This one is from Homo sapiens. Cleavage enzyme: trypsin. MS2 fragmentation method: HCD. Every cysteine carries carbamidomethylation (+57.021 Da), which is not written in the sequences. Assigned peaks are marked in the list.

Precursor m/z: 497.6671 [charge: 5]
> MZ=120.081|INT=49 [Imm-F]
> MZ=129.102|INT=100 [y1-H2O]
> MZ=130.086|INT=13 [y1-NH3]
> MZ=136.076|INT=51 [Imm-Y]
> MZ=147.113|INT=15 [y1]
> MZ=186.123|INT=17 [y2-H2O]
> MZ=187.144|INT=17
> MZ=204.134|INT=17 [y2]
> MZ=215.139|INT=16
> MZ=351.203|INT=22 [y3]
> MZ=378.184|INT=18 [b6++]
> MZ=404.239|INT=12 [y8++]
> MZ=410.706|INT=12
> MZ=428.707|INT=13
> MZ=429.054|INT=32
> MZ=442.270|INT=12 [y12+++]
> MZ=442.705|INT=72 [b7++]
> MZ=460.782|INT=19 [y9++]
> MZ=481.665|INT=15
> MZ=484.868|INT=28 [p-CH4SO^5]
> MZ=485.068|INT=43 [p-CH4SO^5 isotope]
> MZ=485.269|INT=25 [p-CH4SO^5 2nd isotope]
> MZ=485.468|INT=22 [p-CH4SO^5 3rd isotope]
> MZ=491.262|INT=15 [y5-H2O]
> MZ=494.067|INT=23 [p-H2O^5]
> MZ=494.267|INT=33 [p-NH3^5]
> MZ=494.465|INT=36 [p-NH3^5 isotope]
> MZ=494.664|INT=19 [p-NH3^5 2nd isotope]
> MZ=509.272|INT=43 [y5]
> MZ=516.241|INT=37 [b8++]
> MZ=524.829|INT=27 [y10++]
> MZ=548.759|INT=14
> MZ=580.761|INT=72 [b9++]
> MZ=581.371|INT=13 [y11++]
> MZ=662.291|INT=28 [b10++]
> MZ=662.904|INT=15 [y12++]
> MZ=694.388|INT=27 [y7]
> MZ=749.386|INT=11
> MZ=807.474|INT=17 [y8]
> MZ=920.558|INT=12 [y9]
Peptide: HRVTM[Oxidation]NEFEYLKLLGKGTFGK
Est. probability: 0.99
Molecular formula: C113H178N30O31S; Error: -0.2 ppm; Backbone bonds with an ion: 13 of 20; Protein match: RAC-alpha serine/threonine-protein kinase (AKT1, P31749); Protein positions: 143-163; Species: Homo sapiens; Observed mass: 2483.299 Da; Residues the ladder does not order: H1-N6, G15-K16, G17-T18